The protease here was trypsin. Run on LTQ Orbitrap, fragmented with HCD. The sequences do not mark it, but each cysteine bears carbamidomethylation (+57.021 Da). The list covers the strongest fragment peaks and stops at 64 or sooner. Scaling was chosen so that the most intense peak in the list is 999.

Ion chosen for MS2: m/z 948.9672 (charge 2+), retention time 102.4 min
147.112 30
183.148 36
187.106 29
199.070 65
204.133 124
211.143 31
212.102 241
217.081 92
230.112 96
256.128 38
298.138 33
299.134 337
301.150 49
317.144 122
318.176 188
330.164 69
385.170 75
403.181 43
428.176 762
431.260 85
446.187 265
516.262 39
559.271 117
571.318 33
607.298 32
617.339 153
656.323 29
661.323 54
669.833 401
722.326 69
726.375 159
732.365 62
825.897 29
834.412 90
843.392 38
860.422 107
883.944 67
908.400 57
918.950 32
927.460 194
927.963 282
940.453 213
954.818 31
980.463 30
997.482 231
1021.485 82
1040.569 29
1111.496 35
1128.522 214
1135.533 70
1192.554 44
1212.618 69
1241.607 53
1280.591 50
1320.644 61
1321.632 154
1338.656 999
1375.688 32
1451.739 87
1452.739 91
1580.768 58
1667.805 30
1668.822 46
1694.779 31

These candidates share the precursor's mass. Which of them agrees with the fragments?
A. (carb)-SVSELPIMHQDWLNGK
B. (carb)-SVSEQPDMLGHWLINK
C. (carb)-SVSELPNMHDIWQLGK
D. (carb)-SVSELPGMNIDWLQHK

Choice A, (carb)-SVSELPIMHQDWLNGK. Matched ions (b and y): 23 for A, 10 for B, 16 for C and 15 for D.

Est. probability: 90%
Assigned peaks: y1 = 147.11, y2 = 204.13, y3 = 318.18, y4 = 431.26, y5 = 617.34, y6 = 732.37, y7 = 860.42, y8 = 997.48, y9 = 1128.52, y10 = 1241.61, y11 = 1338.66, y11^2+ = 669.83, y12 = 1451.74, y12^2+ = 726.38, y14 = 1667.81, y14^2+ = 834.41, y15^2+ = 883.94, b2 = 230.11, b3 = 317.14, b4 = 446.19, b5 = 559.27, b6 = 656.32, b11 = 1280.59, y2-NH3 = 187.11, y3-NH3 = 301.15, y7-NH3 = 843.39, y8-NH3 = 980.46, y9-NH3 = 1111.50, y11-H2O = 1320.64, y11-NH3 = 1321.63, y11-NH3^2+ = 661.32, y14-NH3^2+ = 825.90, b2-H2O = 212.10, b3-H2O = 299.13, b4-H2O = 428.18, p-NH3^2+ = 940.45, internal-LP-CO = 183.15, internal-SE-H2O = 199.07, internal-LP = 211.14, internal-SE = 217.08, internal-SEL = 330.16, internal-PIMHQ = 607.30, internal-PIMHQD = 722.33, y12 iso1 = 1452.74, y14 iso1 = 1668.82